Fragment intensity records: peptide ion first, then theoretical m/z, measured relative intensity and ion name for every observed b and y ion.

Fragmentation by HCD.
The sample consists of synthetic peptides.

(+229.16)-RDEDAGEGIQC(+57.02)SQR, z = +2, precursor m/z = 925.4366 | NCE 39
1464.602: 90 [y13];
1349.575: 120 [y12];
1300.633: 60 [b10];
1220.532: 100 [y11];
1172.574: 50 [b9];
1105.505: 729 [y10];
1059.490: 70 [b8];
1034.468: 90 [y9];
1002.469: 130 [b7];
873.426: 50 [b6];
848.404: 350 [y7];
838.381: 160 [b13^2];
816.405: 70 [b5];
774.352: 70 [b12^2];
745.368: 999 [b4];
730.836: 60 [b11^2];
678.299: 60 [y5];
650.820: 90 [b10^2];
630.341: 160 [b3];
550.240: 70 [y4];
530.249: 50 [b8^2];
501.298: 290 [b2];
390.210: 70 [y3];
386.271: 260 [b1];
303.178: 70 [y2];
175.119: 380 [y1]

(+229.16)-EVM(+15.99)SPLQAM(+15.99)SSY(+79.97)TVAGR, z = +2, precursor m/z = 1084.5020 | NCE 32
1809.791: 30 [y16];
1710.723: 60 [y15];
1665.710: 30 [b12];
1563.687: 110 [y14];
1476.655: 250 [y13];
1379.603: 40 [y12];
1248.617: 90 [b9];
1138.460: 210 [y10];
1101.581: 210 [b8];
1067.423: 120 [y9];
1030.544: 490 [b7];
920.387: 320 [y8];
902.485: 210 [b6];
833.355: 170 [y7];
789.401: 30 [b5];
782.347: 40 [y14^2];
746.323: 80 [y6];
738.831: 60 [y13^2];
692.349: 460 [b4];
605.317: 460 [b3];
503.294: 150 [y5];
458.281: 819 [b2];
402.246: 190 [y4];
359.213: 999 [b1];
303.178: 400 [y3];
232.140: 350 [y2];
175.119: 250 [y1]

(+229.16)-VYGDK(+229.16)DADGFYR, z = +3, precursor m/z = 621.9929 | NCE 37
1535.733: 20 [y11];
1372.669: 20 [y10];
845.430: 160 [b11^2];
843.363: 40 [y7];
768.370: 280 [y11^2];
763.898: 220 [b10^2];
728.336: 340 [y6];
690.364: 370 [b9^2];
686.838: 80 [y10^2];
664.350: 280 [b4];
661.853: 639 [b8^2];
657.299: 30 [y5];
604.340: 50 [b7^2];
600.814: 310 [y8^2];
568.821: 400 [b6^2];
549.323: 30 [b3];
542.272: 999 [y4];
511.308: 60 [b5^2];
492.302: 70 [b2];
485.251: 20 [y3];
338.182: 40 [y2];
329.239: 250 [b1];
175.119: 390 [y1]

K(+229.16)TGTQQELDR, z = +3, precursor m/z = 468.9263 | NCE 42
788.390: 90 [y6];
660.331: 280 [y5];
617.382: 100 [b4];
532.273: 370 [y4];
516.334: 330 [b3];
459.313: 460 [b2];
403.230: 420 [y3];
290.146: 260 [y2];
175.119: 999 [y1]

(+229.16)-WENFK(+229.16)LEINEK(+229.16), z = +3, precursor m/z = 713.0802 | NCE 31
974.572: 210 [y6];
881.482: 310 [b10^2];
861.488: 509 [y5];
816.961: 200 [b9^2];
806.403: 250 [b4];
796.974: 340 [y9^2];
759.940: 310 [b8^2];
739.953: 110 [y8^2];
732.445: 500 [y4];
703.398: 999 [b7^2];
666.419: 120 [y7^2];
638.876: 360 [b6^2];
619.361: 380 [y3];
582.334: 380 [b5^2];
545.292: 170 [b2];
505.318: 130 [y2];
416.250: 170 [b1];
376.276: 450 [y1]

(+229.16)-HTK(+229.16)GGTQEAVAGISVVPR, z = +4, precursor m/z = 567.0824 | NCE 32
968.589: 10 [y10];
897.552: 90 [y9];
854.991: 20 [b13^2];
798.483: 689 [y8];
769.938: 160 [b11^2];
734.420: 360 [b10^2];
727.446: 470 [y7];
684.885: 999 [b9^2];
670.425: 110 [y6];
649.367: 480 [b8^2];
599.340: 10 [b14^3];
584.846: 150 [b7^2];
557.341: 629 [y5];
549.319: 30 [y11^2];
532.635: 30 [b12^3];
520.816: 80 [b6^2];
513.628: 40 [b11^3];
489.949: 80 [b10^3];
470.309: 190 [y4];
456.926: 629 [b9^3];
433.247: 470 [b8^3];
413.271: 20 [b3^2];
390.233: 90 [b7^3];
371.240: 140 [y3];
367.229: 30 [b1];
347.547: 10 [b6^3];
335.716: 20 [y6^2];
279.174: 10 [y5^2];
272.172: 90 [y2];
175.119: 60 [y1]

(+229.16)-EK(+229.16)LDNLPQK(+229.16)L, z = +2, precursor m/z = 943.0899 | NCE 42
1396.820: 30 [b8];
1171.709: 220 [b6];
1169.709: 30 [y8];
1058.625: 689 [b5];
1056.625: 50 [y7];
944.582: 689 [b4];
941.598: 110 [y6];
877.543: 20 [b9^2];
827.555: 110 [y5];
763.987: 20 [y9^2];
716.471: 340 [b2];
714.471: 999 [y4];
634.884: 30 [b7^2];
617.418: 100 [y3];
586.358: 110 [b6^2];
529.816: 200 [b5^2];
489.360: 340 [y2];
359.213: 250 [b1]

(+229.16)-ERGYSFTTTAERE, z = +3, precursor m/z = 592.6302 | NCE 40
1041.485: 143 [y9];
969.499: 95 [b6];
954.453: 262 [y8];
807.384: 666 [y7];
736.865: 404 [b11^2];
709.339: 166 [y12^2];
706.337: 999 [y6];
672.343: 380 [b10^2];
636.825: 595 [b9^2];
605.289: 761 [y5];
586.301: 476 [b8^2];
535.777: 380 [b7^2];
504.241: 547 [y4];
485.253: 190 [b6^2];
433.204: 214 [y3];
411.719: 190 [b5^2];
368.203: 119 [b4^2];
359.213: 119 [b1];
304.162: 761 [y2];
286.671: 119 [b3^2];
258.161: 238 [b2^2];
148.060: 333 [y1]

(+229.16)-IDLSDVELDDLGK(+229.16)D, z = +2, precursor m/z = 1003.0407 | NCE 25
1547.800: 150 [y12];
1457.757: 120 [b11];
1434.716: 220 [y11];
1347.684: 80 [y10];
1344.673: 450 [b10];
1232.657: 500 [y9];
1229.646: 370 [b9];
1133.589: 250 [y8];
1114.619: 110 [b8];
1001.535: 380 [b7];
936.522: 869 [b13^2];
891.462: 260 [y6];
872.493: 300 [b6];
776.435: 639 [y5];
773.424: 919 [b5];
661.408: 999 [y4];
658.397: 200 [b4];
571.365: 500 [b3];
548.324: 290 [y3];
491.303: 100 [y2];
458.281: 470 [b2]

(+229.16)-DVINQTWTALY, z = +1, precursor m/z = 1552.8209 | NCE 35
1371.747: 120 [b10];
1258.663: 260 [b9];
1187.626: 330 [b8];
1086.578: 310 [b7];
900.499: 819 [b6];
799.451: 919 [b5];
671.393: 709 [b4];
557.350: 839 [b3];
444.266: 999 [b2];
345.197: 739 [b1]

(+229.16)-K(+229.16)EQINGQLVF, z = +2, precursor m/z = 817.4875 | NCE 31
1369.820: 20 [b8];
1256.736: 60 [b7];
1128.678: 30 [b6];
1071.656: 40 [b5];
957.613: 30 [b4];
844.529: 40 [b3];
734.948: 350 [b9^2];
716.471: 20 [b2];
685.414: 829 [b8^2];
628.872: 999 [b7^2];
587.428: 20 [b1];
564.843: 100 [b6^2];
536.332: 80 [b5^2];
265.155: 20 [y2];
166.086: 10 [y1]

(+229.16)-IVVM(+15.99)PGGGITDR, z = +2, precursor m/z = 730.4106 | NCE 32
1285.702: 170 [b11];
1170.675: 20 [b10];
1117.567: 310 [y11];
1069.628: 50 [b9];
1018.499: 200 [y10];
956.544: 70 [b8];
919.430: 140 [y9];
899.522: 30 [b7];
842.501: 30 [b6];
772.395: 749 [y8];
688.427: 400 [b4];
675.342: 50 [y7];
618.321: 40 [y6];
561.299: 40 [y5];
541.391: 669 [b3];
504.278: 20 [y4];
442.323: 809 [b2];
391.194: 40 [y3];
343.254: 999 [b1];
290.146: 50 [y2];
175.119: 899 [y1]